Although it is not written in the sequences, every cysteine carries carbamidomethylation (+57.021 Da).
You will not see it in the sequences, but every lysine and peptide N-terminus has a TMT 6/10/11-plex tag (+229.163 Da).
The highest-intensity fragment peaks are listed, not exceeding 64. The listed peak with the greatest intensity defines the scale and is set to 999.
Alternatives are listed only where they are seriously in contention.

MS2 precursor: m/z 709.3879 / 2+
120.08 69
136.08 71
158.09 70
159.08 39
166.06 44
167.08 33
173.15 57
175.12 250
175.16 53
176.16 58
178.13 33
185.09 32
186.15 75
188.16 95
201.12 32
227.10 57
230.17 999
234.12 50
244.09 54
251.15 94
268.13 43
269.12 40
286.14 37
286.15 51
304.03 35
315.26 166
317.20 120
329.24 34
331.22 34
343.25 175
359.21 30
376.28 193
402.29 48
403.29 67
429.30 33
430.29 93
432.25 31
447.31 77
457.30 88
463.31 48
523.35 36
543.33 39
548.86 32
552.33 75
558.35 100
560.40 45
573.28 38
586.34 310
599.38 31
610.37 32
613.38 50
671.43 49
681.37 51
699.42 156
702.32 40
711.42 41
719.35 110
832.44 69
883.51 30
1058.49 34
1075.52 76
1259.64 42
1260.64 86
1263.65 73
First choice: INELPSTMQR - 0.99
Molecular formula: C57[13C]4H105N16[15N]O19S; Mass error: +1.0 ppm; Matched intensity: 54%; Protein match: Protein numb homolog (Numb, Q9QZS3); Residues whose order the peaks leave open: P5-S6, T7-Q9
Labelled peaks:
120.08 69 n/a
136.08 71 n/a
158.09 70 y1-17
159.08 39 n/a
166.06 44 n/a
167.08 33 n/a
173.15 57 n/a
175.12 250 y1
175.16 53 n/a
176.16 58 n/a
178.13 33 n/a
185.09 32 n/a
186.15 75 n/a
188.16 95 n/a
201.12 32 n/a
227.10 57 n/a
230.17 999 intact tag
234.12 50 n/a
244.09 54 n/a
251.15 94 n/a
268.13 43 internal PST-18
269.12 40 n/a
286.14 37 internal PST
286.15 51 y2-17
304.03 35 n/a
315.26 166 a1
317.20 120 n/a
329.24 34 n/a
331.22 34 n/a
343.25 175 b1
359.21 30 n/a
376.28 193 n/a
402.29 48 n/a
403.29 67 n/a
429.30 33 a2
430.29 93 n/a
432.25 31 n/a
447.31 77 n/a
457.30 88 b2
463.31 48 n/a
523.35 36 n/a
543.33 39 n/a
548.86 32 n/a
552.33 75 n/a
558.35 100 a3
560.40 45 n/a
573.28 38 n/a
586.34 310 b3
599.38 31 n/a
610.37 32 n/a
613.38 50 n/a
671.43 49 a4
681.37 51 n/a
699.42 156 b4
702.32 40 y6-17
711.42 41 n/a
719.35 110 y6
832.44 69 y7
883.51 30 b6
1058.49 34 y9-17
1075.52 76 y9
1259.64 42 n/a
1260.64 86 n/a
1263.65 73 n/a

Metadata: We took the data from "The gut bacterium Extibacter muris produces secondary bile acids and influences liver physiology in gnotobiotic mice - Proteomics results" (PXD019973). The analysed material came from Mus musculus. Experimental condition: material: liver. The digestion used trypsin. Which instrument? Q Exactive HF.